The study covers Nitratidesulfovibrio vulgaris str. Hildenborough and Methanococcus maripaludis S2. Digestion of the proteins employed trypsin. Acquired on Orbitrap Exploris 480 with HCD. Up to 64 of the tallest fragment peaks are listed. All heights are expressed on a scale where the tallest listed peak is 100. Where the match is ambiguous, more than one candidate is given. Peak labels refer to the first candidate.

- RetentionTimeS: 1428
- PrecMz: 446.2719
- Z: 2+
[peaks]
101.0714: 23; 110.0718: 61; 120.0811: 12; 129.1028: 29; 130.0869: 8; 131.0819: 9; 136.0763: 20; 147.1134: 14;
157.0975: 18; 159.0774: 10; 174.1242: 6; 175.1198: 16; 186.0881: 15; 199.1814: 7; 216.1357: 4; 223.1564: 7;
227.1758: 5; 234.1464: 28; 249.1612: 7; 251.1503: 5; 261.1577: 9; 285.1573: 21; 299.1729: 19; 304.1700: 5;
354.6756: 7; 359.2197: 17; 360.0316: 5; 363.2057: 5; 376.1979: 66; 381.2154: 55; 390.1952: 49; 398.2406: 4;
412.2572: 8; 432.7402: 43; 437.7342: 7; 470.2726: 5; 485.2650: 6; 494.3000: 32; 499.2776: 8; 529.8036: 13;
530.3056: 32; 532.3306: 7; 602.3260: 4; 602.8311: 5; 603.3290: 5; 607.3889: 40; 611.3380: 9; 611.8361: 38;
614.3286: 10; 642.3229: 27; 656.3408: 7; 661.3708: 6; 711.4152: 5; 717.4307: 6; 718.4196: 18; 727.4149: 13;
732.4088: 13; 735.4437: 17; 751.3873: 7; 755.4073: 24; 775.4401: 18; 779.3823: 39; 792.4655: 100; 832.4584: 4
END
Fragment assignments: 147.1134 [y1], 234.1464 [y2], 381.2154 [y3], 494.3000 [y4], 607.3889 [y5], 735.4437 [y6], 792.4655 [y7], 157.0975 [b2], 285.1573 [b3], 398.2406 [b4], 130.0869 [y1-NH3], 216.1357 [y2-H2O], 363.2057 [y3-H2O], 717.4307 [y6-H2O], 718.4196 [y6-NH3], 359.2197 [y6-H2O^2], 775.4401 [y7-NH3], 727.4149 [b7-H2O], 129.1028 [a2], 186.0881 [internal GQ], 199.1814 [internal LI-CO], 227.1758 [internal LI], 299.1729 [internal GQL], 412.2572 [internal GQLI], 101.0714 [Imm-Q], 120.0811 [Imm-F]
Putative peptide: VGQLIFSK
Chance of being right: 99%
PTMs: none
Molecular formula: C42H70N10O11
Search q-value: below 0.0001
Source protein: dCTP deaminase, dUMP-forming (dcd, Q6LXC6)
Position in protein: 161-168
Species: Methanococcus maripaludis
Residues the ladder does not order: none